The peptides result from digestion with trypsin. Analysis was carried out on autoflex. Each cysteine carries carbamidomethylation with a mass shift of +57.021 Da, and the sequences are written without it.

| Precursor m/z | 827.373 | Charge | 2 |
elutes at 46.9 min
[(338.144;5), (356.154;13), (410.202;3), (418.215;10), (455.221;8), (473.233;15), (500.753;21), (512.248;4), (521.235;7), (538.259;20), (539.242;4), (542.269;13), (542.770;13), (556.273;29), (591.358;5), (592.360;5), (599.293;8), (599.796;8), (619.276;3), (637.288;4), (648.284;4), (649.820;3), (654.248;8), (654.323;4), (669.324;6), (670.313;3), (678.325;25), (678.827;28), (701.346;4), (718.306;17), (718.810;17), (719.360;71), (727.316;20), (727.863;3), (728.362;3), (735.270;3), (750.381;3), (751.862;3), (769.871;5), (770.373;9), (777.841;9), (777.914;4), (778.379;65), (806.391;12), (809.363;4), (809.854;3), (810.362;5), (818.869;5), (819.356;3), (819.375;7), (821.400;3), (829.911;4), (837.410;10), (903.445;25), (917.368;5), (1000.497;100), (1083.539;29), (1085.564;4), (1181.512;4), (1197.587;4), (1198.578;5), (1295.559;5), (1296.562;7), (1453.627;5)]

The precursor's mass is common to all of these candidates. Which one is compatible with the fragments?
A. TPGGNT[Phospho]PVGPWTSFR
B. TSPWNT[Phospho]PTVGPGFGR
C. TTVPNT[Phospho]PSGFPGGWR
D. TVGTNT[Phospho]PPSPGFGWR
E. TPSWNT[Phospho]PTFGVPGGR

Choice D, TVGTNT[Phospho]PPSPGFGWR.

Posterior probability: 99%
Ion assignments: 418.215 is y3 | 719.360 is y6 | 806.391 is y7 | 903.445 is y8 | 1000.497 is y9 | 500.753 is y9^2+ | 1181.512 is y10 | 1295.559 is y11 | 648.284 is y11^2+ | 1453.627 is y13 | 727.316 is y13^2+ | 473.233 is b5 | 654.248 is b6 | 1083.539 is y10-H3PO4 | 542.269 is y10-H3PO4^2+ | 1197.587 is y11-H3PO4 | 599.293 is y11-H3PO4^2+ | 649.820 is y12-H3PO4^2+ | 678.325 is y13-H3PO4^2+ | 718.306 is y13-H2O^2+ | 727.863 is y14-H3PO4^2+ | 455.221 is b5-H2O | 556.273 is b6-H3PO4 | 750.381 is b8-H3PO4 | 837.410 is b9-H3PO4 | 917.368 is b9-H2O | 778.379 is p-H3PO4^2+ | 542.770 is y10-H3PO4^2+ 13C | 599.796 is y11-H3PO4^2+ 13C | 678.827 is y13-H3PO4^2+ 13C | 718.810 is y13-H2O^2+ 13C | 728.362 is y14-H3PO4^2+ 13C | 1296.562 is y11 13C